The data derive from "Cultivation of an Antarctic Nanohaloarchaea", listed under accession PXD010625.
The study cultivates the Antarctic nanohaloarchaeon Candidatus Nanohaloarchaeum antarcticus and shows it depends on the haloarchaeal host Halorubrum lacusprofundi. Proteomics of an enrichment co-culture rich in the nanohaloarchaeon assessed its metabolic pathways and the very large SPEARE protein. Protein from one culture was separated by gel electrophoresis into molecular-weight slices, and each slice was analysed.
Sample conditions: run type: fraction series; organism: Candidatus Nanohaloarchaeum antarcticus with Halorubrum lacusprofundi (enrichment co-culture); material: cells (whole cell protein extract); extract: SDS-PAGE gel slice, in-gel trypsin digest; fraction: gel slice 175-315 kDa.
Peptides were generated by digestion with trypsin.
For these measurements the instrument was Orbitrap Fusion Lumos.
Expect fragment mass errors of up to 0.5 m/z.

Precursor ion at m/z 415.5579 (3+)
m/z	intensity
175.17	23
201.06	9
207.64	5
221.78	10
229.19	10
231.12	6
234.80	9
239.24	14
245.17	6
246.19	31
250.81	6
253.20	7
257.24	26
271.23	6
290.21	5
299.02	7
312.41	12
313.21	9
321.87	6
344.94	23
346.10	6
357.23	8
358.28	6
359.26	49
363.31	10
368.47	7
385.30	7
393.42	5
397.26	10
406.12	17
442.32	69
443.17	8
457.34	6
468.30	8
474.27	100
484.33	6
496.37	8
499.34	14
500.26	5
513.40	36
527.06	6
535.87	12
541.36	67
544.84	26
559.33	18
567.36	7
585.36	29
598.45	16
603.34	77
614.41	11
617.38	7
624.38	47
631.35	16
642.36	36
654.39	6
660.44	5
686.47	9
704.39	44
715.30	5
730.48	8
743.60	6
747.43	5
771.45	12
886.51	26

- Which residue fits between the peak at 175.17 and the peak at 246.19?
  Observed 71.02, residue mass 71.04, matched to alanine (A).

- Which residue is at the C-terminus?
  R = arginine.

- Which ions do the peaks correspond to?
  175.17	y(1)
246.19	y(2)
359.26	y(3)
474.27	y(4)
603.34	y(5)
704.39	y(6)
544.84	y(9)++
442.32	b(3)
221.78	b(3)++
541.36	b(4)
271.23	b(4)++
642.36	b(5)
321.87	b(5)++
771.45	b(6)
886.51	b(7)
229.19	y(2)-NH3
457.34	y(4)-NH3
585.36	y(5)-H2O
624.38	b(5)-H2O
535.87	b(9)++ or y(9)-H2O++
443.17	b(3) M+1

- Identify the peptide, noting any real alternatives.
  (cam)-VREVTEDIAR (0.85)

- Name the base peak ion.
  The signal at m/z 474.27 is annotated y(4): the last 4 residues (DIAR), charge 1+.

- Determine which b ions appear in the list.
  b3, b4, b5, b6 and b7.